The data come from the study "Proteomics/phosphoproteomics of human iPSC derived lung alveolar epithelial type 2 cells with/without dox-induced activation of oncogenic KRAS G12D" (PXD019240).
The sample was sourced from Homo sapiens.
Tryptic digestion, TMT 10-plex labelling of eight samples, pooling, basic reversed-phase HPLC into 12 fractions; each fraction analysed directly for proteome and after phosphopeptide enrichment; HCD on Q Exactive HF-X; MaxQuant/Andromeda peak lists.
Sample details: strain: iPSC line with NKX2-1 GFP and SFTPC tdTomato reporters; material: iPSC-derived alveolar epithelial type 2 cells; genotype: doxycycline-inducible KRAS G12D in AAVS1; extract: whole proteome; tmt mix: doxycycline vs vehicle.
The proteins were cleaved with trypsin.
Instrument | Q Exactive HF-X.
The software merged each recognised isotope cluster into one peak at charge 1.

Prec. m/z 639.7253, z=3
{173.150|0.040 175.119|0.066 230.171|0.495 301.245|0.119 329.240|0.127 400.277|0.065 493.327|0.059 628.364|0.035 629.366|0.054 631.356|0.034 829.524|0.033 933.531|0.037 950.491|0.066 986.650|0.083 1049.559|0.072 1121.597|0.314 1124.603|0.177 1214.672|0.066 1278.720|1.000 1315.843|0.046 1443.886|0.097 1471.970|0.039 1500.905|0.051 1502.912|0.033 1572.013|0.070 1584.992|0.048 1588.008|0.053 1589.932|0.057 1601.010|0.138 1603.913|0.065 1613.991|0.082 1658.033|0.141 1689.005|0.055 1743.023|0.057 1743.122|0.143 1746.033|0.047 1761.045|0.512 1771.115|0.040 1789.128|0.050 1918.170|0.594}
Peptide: (tmt)-VAIK(tmt)DK(tmt)QEGIE
Estimated confidence: 90%
Precursor error: -0.5 ppm; Matched intensity: 16%; Species: Homo sapiens; Measured neutral mass: 1916.154 Da; Stretches of unproven order: I3-D5, K6-E11
Peak labels: 230.171 (intact tag) | 301.245 (a1) | 329.240 (b1) | 400.277 (b2) | 493.327 (b5^2)